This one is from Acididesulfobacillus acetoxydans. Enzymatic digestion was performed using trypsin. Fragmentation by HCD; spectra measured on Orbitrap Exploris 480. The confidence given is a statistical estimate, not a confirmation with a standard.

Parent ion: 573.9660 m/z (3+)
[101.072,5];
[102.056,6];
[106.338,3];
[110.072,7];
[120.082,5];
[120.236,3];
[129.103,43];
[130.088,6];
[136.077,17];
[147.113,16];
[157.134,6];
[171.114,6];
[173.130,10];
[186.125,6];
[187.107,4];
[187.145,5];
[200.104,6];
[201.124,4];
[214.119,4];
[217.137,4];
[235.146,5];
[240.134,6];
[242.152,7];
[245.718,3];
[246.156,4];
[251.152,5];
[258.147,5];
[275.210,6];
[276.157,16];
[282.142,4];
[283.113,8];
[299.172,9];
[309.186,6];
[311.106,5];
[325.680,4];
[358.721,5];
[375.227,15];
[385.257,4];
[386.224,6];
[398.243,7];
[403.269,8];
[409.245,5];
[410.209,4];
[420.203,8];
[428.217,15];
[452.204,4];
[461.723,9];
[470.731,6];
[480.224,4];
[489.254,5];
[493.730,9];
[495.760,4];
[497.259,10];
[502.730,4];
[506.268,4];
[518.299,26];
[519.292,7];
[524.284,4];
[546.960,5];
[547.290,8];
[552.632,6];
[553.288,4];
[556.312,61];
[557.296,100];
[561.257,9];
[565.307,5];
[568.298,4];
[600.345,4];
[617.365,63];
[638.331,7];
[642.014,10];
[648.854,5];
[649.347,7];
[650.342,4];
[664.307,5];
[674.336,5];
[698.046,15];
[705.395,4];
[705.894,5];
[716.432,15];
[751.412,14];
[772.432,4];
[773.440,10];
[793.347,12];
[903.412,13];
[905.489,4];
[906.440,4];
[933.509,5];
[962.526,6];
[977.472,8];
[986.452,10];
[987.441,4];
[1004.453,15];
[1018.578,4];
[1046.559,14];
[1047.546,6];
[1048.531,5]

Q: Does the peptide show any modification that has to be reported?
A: Yes. Present: oxidation on M1.

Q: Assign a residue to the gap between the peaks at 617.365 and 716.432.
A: The spacing of 99.067 matches valine (V), whose residue mass is 99.068.

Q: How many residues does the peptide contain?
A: A total of 15 residues.

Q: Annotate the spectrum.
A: y1 +K at 147.113, y2 +K at 275.210, y3 +Q at 403.269, y4 +D at 518.299, y5 +V at 617.365, y5^2+ at 309.186, y6 +V at 716.432, y6^2+ at 358.721, y7^2+ +T at 409.245, y10 +GGD at 1046.559, y12^2+ +HL at 648.854, y13^2+ +L at 705.395, b2 +M[+15.9949]Y at 311.106, b4 +LH at 561.257, b5 +L at 674.336, b8 +GGD at 903.412, b8^2+ at 452.204, b9 +T at 1004.453, b9^2+ at 502.730, y1-H2O at 129.103, y1-NH3 at 130.088, y3-H2O at 385.257, y5-NH3 at 600.345, b9-H2O at 986.452, b9-H2O^2+ at 493.730, a2 at 283.113, p-CH4SO^3+ at 552.632, p-NH3^3+ at 568.298, Q immonium at 101.072, H immonium at 110.072, Y immonium at 136.077, y13^2+ isotope at 705.894

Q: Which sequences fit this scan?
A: M[+15.9949]YLHLGGDTVVDQKK
Estimated probability: 0.99
Likely also present: VAAIEYDPNR (2+), giving b2 at 171.114, b3 at 242.152, y5 at 664.307, y6 at 793.347, y7 at 906.440, y8 at 977.472